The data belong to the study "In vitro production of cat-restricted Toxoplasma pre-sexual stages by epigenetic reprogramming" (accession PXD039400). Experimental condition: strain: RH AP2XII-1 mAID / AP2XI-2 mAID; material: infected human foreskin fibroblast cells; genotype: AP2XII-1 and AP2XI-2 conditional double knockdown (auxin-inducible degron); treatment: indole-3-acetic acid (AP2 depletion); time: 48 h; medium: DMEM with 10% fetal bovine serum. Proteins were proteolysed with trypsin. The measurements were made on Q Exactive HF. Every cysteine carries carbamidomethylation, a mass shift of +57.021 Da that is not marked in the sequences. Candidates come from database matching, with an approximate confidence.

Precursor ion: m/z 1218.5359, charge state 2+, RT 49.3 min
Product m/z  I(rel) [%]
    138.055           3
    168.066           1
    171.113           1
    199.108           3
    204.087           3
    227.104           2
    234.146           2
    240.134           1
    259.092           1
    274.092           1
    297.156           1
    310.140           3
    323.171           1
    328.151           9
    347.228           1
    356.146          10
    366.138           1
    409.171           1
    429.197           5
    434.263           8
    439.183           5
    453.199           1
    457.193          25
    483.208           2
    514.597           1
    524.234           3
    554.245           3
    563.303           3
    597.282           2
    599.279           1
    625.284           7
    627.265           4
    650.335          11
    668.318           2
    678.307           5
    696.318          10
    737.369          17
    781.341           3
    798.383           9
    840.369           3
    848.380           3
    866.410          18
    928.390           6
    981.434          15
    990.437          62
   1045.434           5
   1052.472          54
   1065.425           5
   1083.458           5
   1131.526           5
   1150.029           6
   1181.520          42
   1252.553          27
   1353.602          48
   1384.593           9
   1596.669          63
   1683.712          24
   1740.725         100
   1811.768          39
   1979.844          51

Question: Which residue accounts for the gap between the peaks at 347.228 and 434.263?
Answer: Between the peaks lies a gap of 87.035, matching serine (S), for which the residue mass is 87.032.

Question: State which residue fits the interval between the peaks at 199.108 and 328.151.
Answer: The spacing of 129.043 matches glutamate (E), whose residue mass is 129.043.

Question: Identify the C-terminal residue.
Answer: Lysine, K.

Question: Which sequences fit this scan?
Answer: TPEEPAAGSGGETAEGEESSESLSK
Match probability: 0.99
Close rivals: none close

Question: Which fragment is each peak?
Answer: 234.146 y2+, 347.228 y3+, 434.263 y4+, 563.303 y5+, 650.335 y6+, 737.369 y7+, 866.410 y8+, 1052.472 y10+, 1181.520 y11+, 1252.553 y12+, 1353.602 y13+, 1596.669 y16+, 1683.712 y17+, 1740.725 y18+, 1811.768 y19+, 1979.844 y21+, 990.437 y21++, 199.108 b2+, 328.151 b3+, 457.193 b4+, 554.245 b5+, 625.284 b6+, 696.318 b7+, 840.369 b9+, 1083.458 b12+, 1384.593 b15+, 981.434 y21-H2O++, 310.140 b3-H2O+, 439.183 b4-H2O+, 678.307 b7-H2O+, 171.113 a2+, 429.197 a4+, 227.104 int(PE), 240.134 int(PAA), 259.092 int(EE), 297.156 int(PAAG), 356.146 int(PEE), 453.199 int(PEEP), 524.234 int(PEEPA)